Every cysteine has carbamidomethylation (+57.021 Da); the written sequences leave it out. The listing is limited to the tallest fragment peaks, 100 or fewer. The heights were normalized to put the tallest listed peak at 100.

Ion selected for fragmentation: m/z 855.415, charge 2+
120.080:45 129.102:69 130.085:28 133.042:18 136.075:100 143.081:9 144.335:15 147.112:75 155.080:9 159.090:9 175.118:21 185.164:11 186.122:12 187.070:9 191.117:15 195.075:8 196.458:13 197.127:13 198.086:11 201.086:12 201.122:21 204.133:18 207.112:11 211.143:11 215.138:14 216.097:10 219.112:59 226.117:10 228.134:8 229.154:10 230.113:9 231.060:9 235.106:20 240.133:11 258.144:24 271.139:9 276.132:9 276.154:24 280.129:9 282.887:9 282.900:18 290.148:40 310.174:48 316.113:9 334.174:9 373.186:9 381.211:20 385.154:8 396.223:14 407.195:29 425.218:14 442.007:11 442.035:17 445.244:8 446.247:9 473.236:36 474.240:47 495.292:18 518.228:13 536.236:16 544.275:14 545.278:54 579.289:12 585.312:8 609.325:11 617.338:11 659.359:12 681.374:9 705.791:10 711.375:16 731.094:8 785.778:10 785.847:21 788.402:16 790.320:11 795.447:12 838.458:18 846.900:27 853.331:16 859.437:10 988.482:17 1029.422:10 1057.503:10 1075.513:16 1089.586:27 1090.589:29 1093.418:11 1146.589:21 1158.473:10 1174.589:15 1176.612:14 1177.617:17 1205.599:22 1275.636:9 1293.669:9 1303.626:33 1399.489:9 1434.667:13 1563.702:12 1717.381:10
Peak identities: 147.11 is y1; 276.15 is y2; 407.20 is y3; 536.24 is y4; 659.36 is b5; 788.40 is b6; 859.44 is b7; 988.48 is b8; 1075.51 is b9; 1174.59 is b10; 1303.63 is b11; 1434.67 is b12; 1563.70 is b13; 129.10 is y1-H2O; 130.09 is y1-NH3; 258.14 is y2-H2O; 518.23 is y4-H2O; 1057.50 is b9-H2O; 1146.59 is a10; 1275.64 is a11; 846.90 is p-NH3++; 120.08 is imm. F
Peptide candidates:
1. RNQFLEAESVEMEK [99%]
Modified residues: none
Elemental formula: C72H116N20O26S
Share of listed intensity explained: 29%
Bonds covered: 9 of 13
Organism: Sparus aurata
Stretches of unproven order: R1-L5

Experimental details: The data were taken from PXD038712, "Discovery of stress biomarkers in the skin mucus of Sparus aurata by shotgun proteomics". Organism(s): Sparus aurata. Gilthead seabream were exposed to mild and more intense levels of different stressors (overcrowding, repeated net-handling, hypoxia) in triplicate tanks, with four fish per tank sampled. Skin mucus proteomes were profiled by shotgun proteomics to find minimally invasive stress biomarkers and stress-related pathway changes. Recorded for this sample: material: skin mucus; treatment: hypoxia. Digestion: trypsin. The peptides were measured on Q Exactive.